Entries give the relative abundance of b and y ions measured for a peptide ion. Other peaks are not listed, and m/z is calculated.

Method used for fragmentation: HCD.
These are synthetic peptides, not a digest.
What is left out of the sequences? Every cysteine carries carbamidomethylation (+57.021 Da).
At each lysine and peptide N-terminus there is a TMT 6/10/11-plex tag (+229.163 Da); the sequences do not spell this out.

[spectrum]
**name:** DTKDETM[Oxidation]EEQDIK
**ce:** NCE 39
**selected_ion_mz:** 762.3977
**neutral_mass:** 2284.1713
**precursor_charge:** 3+
Product m/z	Abund	label
345.197	230	b1+
376.276	569	y1+
402.255	60	b3++
446.245	60	b2+
459.768	999	b4++
489.360	839	y2+
524.290	290	b5++
574.814	220	b6++
604.387	270	y3+
648.331	40	b7++
712.853	40	b8++
732.445	200	y4+
777.374	50	b9++
803.503	10	b3+
841.403	10	b10++
861.488	120	y5+
898.917	70	b11++
918.530	70	b4+
990.531	70	y6+
1047.572	140	b5+
1148.620	10	b6+

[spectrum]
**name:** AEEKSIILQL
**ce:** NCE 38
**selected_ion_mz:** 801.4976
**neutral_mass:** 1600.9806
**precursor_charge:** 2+
Product m/z	Abund	label
260.160	50	y2+
301.207	60	b1+
373.245	10	y3+
430.250	60	b2+
502.295	310	b5++
558.837	869	b6++
615.379	999	b7++
671.921	529	b8++
735.950	300	b9++
916.550	20	b4+
1003.582	50	b5+
1043.703	10	y7+
1116.667	60	b6+
1229.751	50	b7+
1342.835	20	b8+

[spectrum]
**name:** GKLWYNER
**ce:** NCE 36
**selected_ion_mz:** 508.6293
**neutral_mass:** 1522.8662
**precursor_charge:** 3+
Product m/z	Abund	label
175.119	999	y1+
287.192	30	b1+
304.162	50	y2+
322.728	120	b2++
379.270	360	b3++
418.204	80	y3+
472.310	779	b4++
553.842	460	b5++
581.268	160	y4+
610.863	639	b6++
619.348	110	y7++
644.450	20	b2+
675.385	669	b7++
757.534	30	b3+
767.347	180	y5+
880.431	110	y6+
943.613	10	b4+
1106.676	10	b5+

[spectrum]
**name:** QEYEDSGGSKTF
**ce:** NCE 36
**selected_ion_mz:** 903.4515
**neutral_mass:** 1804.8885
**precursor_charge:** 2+
Product m/z	Abund	label
358.229	380	b1+
487.271	460	b2+
624.392	130	y3+
650.335	200	b3+
711.424	100	y4+
768.445	120	y5+
770.388	230	b10++
779.377	300	b4+
820.912	160	b11++
825.467	210	y6+
894.404	999	b5+
912.499	779	y7+
981.436	130	b6+
1027.526	230	y8+
1038.458	110	b7+
1095.479	100	b8+
1156.568	170	y9+
1182.511	130	b9+
1319.632	260	y10+
1448.674	250	y11+

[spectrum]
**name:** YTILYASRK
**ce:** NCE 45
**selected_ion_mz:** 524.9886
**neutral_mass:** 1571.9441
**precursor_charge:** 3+
Product m/z	Abund	label
266.692	30	y2++
376.276	729	y1+
393.234	400	b1+
483.800	50	y6++
494.281	999	b2+
540.342	40	y7++
590.866	100	y8++
599.345	40	b8++
607.365	849	b3+
619.409	40	y3+
690.446	100	y4+
720.449	579	b4+
853.509	170	y5+
883.513	120	b5+
966.593	170	y6+
1079.677	60	y7+
1180.725	40	y8+

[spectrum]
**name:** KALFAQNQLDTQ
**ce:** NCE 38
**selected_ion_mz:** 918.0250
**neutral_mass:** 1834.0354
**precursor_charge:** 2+
Product m/z	Abund	label
147.076	300	y1+
248.124	290	y2+
363.151	20	y3+
476.235	20	y4+
559.360	789	b6++
587.428	460	b1+
616.382	999	b7++
680.411	649	b8++
736.953	70	b9++
771.549	410	b3+
794.467	290	b10++
844.990	20	b11++
918.618	360	b4+
989.655	290	b5+
1117.713	210	b6+
1231.756	170	b7+
1359.815	60	b8+
1587.926	10	b10+

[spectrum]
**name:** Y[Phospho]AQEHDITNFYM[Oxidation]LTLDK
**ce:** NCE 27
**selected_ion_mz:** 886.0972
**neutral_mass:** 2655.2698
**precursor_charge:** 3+
Product m/z	Abund	label
376.276	490	y1+
469.702	130	b5++
473.200	30	b1+
491.303	579	y2+
527.216	669	b6++
564.812	40	y7++
583.758	569	b7++
604.387	519	y3+
634.281	240	b8++
672.296	40	b3+
691.303	589	b9++
705.434	759	y4+
764.837	999	b10++
801.338	80	b4+
818.518	490	y5+
846.369	629	b11++
919.887	659	b12++
928.477	50	y13++
938.397	90	b5+
965.554	330	y6+
976.429	330	b13++
1026.952	70	b14++
1053.424	70	b6+
1083.495	40	b15++
1128.617	290	y7+
1141.008	90	b16++
1166.508	60	b7+
1275.686	80	y8+
1381.599	40	b9+
1389.729	60	y9+
1490.776	90	y10+

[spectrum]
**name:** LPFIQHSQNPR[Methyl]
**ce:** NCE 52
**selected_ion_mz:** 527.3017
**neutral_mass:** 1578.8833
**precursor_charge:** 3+
Product m/z	Abund	label
189.135	120	y1+
286.187	100	y2+
343.254	999	b1+
400.230	30	y3+
440.307	180	b2+
528.289	30	y4+
587.375	310	b3+
615.321	140	y5+
700.460	40	b4+
752.380	30	y6+
828.518	10	b5+
880.438	10	y7+

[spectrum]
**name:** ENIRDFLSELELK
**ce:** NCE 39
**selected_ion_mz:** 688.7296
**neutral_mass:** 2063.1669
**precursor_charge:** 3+
Product m/z	Abund	label
359.213	150	b1+
371.724	180	b4++
376.276	969	y1+
429.238	939	b5++
473.256	170	b2+
489.360	999	y2+
502.772	160	b6++
559.314	210	b7++
586.340	140	b3+
602.830	190	b8++
618.402	759	y3+
667.351	839	b9++
723.893	360	b10++
731.486	559	y4+
739.924	40	y10++
788.414	749	b11++
796.466	80	y11++
844.956	210	b12++
853.488	190	y12++
857.468	90	b5+
860.529	150	y5+
947.561	330	y6+
1004.536	40	b6+
1060.645	80	y7+
1117.620	40	b7+
1207.714	80	y8+
1322.740	60	y9+
1333.695	70	b9+
1575.822	30	b11+